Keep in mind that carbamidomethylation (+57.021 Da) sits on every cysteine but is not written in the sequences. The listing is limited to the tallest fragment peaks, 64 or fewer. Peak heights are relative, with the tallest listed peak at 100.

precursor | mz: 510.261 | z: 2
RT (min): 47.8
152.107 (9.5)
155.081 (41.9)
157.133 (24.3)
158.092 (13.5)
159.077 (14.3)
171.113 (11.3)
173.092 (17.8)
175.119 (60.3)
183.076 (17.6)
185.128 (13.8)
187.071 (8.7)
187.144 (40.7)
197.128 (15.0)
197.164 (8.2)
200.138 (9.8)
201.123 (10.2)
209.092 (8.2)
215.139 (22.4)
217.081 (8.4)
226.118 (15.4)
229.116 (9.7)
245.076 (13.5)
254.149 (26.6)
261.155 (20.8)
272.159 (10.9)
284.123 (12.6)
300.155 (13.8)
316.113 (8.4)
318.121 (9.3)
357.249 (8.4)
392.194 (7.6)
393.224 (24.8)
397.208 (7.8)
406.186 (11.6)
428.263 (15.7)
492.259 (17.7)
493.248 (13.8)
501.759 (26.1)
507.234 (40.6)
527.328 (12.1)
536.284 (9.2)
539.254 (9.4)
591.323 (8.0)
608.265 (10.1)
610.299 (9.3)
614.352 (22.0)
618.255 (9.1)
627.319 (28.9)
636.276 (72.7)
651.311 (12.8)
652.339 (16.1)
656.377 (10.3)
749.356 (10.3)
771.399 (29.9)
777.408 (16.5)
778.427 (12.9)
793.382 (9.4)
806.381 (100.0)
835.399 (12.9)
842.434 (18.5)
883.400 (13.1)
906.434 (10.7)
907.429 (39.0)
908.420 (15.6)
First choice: IADEVAVM(ox)R
Probability: 0.99
Other contenders: n/a
Molecular formula: C42H74N12O15S; Calculated monoisotopic mass: 1018.5117 Da; Measured neutral mass: 1018.507 Da
Marked peaks: 175.119 y1 | 771.399 y7-CH4SO | 157.133 a2 | 842.434 y8-CH4SO | 492.259 y4 | 428.263 y4-CH4SO | 300.155 b3 | 185.128 b2 | 158.092 y1-NH3 | 835.399 y7 | 527.328 y5-CH4SO | 272.159 a3 | 906.434 y8 | 591.323 y5

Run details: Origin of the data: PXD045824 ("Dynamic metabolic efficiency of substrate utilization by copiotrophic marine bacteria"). Species in the dataset: Alteromonas macleodii and Ruegeria pomeroyi DSS-3. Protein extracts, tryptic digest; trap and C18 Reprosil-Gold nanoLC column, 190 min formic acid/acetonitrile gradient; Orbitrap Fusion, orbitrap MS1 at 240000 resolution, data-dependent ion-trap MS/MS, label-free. Experimental condition: strain: DSS-3; material: cells; medium: acetate. Digestion of the proteins employed trypsin. Tandem mass spectra were obtained on Orbitrap Fusion.